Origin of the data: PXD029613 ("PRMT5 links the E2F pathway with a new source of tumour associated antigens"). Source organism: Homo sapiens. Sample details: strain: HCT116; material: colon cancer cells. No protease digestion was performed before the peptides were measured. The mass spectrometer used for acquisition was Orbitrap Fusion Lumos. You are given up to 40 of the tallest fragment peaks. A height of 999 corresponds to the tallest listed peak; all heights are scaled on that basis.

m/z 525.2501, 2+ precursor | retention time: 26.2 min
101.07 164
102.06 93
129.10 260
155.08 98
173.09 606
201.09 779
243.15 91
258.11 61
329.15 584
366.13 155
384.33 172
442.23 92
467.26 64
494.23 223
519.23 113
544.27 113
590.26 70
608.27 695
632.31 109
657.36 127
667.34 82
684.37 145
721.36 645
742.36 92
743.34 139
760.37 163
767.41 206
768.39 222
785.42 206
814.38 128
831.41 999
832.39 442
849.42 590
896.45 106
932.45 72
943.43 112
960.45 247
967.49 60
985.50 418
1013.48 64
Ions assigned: 366.13 y3; 494.23 y4; 608.27 y5; 721.36 y6; 849.42 y7; 201.09 b2; 329.15 b3; 442.23 b4; 684.37 b6; 831.41 b7; 960.45 b8; 544.27 y5-CH4SO; 590.26 y5-H2O; 657.36 y6-CH4SO; 785.42 y7-CH4SO; 832.39 y7-NH3; 667.34 b6-NH3; 767.41 b7-CH4SO; 814.38 b7-NH3; 896.45 b8-CH4SO; 943.43 b8-NH3; 173.09 a2; 932.45 a8; 243.15 internal NK; 258.11 internal EQ; 519.23 internal NKM[Oxidation]E; 101.07 imm Q; 102.06 imm E
Possible sequences:
* AEQINKM[Oxidation]EA (confidence 0.99)
Modified residues: oxidation on M7; Elemental formula: C42H72N12O17S; Monoisotopic mass: 1048.4859 Da; Mass error: -0.3 ppm; Intensity explained: 81%; Bonds covered: 7 of 8; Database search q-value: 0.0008; Protein: Pinin (PNN, Q9H307); Residues: 275-283; Species: Homo sapiens; Precursor neutral mass: 1048.486 Da